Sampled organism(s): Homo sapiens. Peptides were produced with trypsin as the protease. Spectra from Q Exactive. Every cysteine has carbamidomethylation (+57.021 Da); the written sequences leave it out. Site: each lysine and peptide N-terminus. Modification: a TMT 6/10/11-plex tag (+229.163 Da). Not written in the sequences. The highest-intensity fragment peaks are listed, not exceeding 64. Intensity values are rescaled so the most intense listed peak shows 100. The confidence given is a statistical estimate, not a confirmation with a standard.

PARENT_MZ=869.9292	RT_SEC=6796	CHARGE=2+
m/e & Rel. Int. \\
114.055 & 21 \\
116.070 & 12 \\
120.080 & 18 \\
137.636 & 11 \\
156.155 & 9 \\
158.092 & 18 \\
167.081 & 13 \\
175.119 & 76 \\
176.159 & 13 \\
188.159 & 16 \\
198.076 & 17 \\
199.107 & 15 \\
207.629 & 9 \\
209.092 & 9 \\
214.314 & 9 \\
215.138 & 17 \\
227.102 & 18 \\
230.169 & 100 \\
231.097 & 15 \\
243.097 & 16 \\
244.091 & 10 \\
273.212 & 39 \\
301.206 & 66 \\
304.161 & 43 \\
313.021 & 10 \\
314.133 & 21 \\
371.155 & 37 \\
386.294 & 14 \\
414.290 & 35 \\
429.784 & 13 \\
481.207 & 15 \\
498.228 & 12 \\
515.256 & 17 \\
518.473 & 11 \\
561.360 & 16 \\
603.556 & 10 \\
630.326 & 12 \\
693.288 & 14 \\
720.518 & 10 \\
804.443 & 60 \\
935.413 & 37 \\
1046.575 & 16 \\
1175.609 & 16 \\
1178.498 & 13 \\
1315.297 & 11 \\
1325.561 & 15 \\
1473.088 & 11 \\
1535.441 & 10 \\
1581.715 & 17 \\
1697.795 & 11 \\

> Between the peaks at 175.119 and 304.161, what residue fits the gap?
gap=129.042; residue=glutamate (E); residue mass=129.043

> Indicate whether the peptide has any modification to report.
No.

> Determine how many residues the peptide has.
Peptide length = 13 residues.

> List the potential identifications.
ALFAGDIEEMEER
P(correct): 99%

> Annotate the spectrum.
tag ion at 230.169; y1+ at 175.119; b1+ at 301.206; b6+ at 804.443; y2+ at 304.161; a1+ at 273.212; y7+ at 935.413; b2+ at 414.290; y1-NH3+ at 158.092; imm. F at 120.080; b3+ at 561.360; b9+ at 1175.609; b8+ at 1046.575; y11+ at 1325.561; a2+ at 386.294; y5+ at 693.288; y10+ at 1178.498; int(AGD) at 244.091

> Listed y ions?
y1, y2, y5, y7, y10 and y11.

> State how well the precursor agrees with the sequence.
Error in ppm: -0.5 (calculated m/z 869.9296).